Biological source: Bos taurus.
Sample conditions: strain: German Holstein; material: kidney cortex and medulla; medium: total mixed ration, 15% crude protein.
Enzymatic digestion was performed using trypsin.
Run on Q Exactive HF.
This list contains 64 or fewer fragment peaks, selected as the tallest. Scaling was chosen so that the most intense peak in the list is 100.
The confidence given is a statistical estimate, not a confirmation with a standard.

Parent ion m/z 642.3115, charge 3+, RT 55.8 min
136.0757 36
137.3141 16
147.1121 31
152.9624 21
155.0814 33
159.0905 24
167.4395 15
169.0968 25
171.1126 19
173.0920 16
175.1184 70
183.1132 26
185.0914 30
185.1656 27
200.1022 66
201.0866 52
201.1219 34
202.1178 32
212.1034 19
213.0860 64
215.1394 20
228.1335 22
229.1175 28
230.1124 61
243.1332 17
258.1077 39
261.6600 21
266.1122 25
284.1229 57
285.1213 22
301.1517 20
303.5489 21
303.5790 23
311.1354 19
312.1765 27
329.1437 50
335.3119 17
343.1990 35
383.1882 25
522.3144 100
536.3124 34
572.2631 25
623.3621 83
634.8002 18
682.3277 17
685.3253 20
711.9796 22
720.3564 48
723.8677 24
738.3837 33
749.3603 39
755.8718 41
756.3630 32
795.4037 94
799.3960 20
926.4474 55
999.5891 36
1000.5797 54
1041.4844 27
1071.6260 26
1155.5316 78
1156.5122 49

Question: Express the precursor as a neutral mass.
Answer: Take the m/z, subtract 1.00728, multiply what remains by 3, and you get 1923.913 Da.

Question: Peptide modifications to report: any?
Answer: Yes, it is modified: oxidation on M11.

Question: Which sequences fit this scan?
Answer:
  AGAEVNVLNDM(ox)GDTPLHR (0.99)

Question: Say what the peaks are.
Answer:
175.12,y1
200.10,b3
258.11,int. GAE
261.66,y4 2+
301.15,a4
311.14,b4-H2O
312.18,y2
329.14,b4
522.31,y4
623.36,y5
738.38,y6
749.36,y13 2+
795.40,y7